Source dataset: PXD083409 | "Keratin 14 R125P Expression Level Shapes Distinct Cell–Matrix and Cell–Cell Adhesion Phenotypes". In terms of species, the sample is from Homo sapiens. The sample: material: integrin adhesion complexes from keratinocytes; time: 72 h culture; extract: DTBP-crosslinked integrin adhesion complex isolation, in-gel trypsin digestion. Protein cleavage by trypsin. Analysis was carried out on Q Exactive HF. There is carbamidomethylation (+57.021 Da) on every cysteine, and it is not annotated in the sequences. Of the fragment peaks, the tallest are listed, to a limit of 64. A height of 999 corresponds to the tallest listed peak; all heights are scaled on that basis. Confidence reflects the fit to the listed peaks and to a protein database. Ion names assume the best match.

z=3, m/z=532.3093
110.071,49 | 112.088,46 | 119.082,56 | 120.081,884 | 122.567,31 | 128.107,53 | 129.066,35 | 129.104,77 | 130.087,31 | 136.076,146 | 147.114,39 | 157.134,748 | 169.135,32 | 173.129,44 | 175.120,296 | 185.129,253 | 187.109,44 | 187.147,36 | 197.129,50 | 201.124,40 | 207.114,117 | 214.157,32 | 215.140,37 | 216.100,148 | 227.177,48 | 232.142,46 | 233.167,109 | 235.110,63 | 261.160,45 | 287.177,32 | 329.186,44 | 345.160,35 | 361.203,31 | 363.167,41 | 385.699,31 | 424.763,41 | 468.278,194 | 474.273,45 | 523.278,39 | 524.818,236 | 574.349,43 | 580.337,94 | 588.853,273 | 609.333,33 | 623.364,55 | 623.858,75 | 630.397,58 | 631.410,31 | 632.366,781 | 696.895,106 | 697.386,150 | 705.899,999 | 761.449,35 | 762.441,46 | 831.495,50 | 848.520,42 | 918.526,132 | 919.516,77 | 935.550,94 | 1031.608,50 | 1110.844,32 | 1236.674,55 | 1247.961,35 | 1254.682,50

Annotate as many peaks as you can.
705.899: y12^2; 120.081: imm F; 632.366: y11^2; 157.134: a2; 175.120: y1; 588.853: y10^2; 185.129: b2; 524.818: y9^2; 468.278: y8^2; 697.386: y12-17^2; 216.100: int. SQ; 918.526: y8-17; 207.114: int. FS-28; 233.167: int. LF-28; 696.895: y12-18^2; 580.337: y10-17^2; 935.550: y8; 623.858: y11-17^2; 235.110: int. FS; 623.364: y11-18^2; 831.495: y7-17; 1031.608: y9-17; 112.088: imm R-17; 762.441: y13^2; 261.160: int. LF; 329.186: int. SQI; 173.129: int. IS-28; 574.349: y4-17; 848.520: y7; 424.763: y7^2; 363.167: int. FSQ; 201.124: int. IS; 345.160: int. FSQ-18

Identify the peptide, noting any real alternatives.
ALFSQISSAVFLRR, 99%

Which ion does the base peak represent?
The m/z 705.899 peak is y12^2, meaning the last 12 residues (FSQISSAVFLRR), charge 2+.